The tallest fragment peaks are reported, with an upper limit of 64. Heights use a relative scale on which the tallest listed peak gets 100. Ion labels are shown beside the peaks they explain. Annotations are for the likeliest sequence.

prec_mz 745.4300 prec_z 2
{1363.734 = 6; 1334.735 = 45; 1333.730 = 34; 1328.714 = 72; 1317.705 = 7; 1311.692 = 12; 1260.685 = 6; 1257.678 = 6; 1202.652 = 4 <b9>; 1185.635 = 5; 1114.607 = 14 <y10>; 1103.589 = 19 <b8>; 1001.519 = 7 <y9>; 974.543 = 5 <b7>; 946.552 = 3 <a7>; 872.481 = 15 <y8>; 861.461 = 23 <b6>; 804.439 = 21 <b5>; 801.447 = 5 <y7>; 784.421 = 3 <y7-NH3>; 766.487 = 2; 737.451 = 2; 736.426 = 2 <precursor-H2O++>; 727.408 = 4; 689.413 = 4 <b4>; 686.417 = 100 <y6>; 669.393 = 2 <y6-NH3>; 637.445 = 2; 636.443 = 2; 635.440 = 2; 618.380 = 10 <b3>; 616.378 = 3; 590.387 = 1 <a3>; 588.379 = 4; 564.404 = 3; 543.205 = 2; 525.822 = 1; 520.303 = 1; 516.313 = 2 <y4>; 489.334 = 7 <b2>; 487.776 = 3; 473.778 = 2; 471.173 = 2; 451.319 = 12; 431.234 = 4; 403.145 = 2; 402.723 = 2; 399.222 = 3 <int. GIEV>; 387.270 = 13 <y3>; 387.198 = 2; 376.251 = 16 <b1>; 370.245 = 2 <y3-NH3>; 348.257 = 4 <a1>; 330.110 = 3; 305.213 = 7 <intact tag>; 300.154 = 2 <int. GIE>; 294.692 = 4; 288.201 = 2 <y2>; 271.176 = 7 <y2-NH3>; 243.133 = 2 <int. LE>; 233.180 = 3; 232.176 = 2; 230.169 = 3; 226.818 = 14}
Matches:
  [+304.2071]-ALEADGIEVIR [firm, 99%]
Mods: a TMTpro tag on the N-terminus | Elemental formula: C59[13C]7H113N15[15N]2O21 | Error: -1.2 ppm | Cleavages seen: 9 of 10 | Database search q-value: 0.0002 | Organism: Bdellovibrio bacteriovorus | Order not shown by the fragments: I10-R11

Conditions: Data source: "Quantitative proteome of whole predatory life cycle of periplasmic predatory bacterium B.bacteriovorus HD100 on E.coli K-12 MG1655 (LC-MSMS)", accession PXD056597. The sample was taken from Bdellovibrio bacteriovorus HD100. Proteolysis: trypsin. Spectrometer: Orbitrap Fusion Lumos.